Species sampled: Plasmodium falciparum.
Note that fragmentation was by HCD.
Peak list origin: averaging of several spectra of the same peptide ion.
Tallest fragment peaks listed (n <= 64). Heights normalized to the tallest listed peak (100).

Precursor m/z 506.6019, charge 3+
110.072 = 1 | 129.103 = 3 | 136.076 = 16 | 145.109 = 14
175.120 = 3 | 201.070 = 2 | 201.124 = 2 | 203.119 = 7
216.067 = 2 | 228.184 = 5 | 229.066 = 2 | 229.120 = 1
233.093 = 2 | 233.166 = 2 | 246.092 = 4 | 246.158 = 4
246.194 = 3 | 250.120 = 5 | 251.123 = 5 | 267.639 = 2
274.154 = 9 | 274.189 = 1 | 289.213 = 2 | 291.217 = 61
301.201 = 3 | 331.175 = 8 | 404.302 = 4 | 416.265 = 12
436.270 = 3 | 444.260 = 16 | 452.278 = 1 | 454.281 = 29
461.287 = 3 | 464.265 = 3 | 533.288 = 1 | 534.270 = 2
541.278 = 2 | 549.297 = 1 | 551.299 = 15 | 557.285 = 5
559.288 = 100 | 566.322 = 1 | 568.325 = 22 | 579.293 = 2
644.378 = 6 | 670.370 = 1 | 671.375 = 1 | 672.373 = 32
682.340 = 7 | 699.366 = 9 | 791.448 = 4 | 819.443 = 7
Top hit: [+144.1021]-EGIDLFMNYK[+144.1021] 99%
PTMs: an iTRAQ 4-plex tag on the N-terminus and an iTRAQ 4-plex tag on K10
Elemental formula: C64[13C]6H108N14[15N]2O19S
Matched intensity: 84%
Cleavages seen: 9 of 9
Order not shown by the fragments: none
Peak identities:
559.288	b4
291.217	y1
672.373	b5
454.281	y2
568.325	y3
444.260	b3
136.076	immonium Y
551.299	y3-NH3
145.109	intact tag
416.265	a3
274.154	b1
699.366	y4
331.175	b2
819.443	b6
682.340	y4-NH3
644.378	a5
246.158	a1
791.448	a6
246.092	internal MN
436.270	y2-H2O
201.124	internal ID-CO
541.278	b4-H2O
274.189	y1-NH3
229.120	internal ID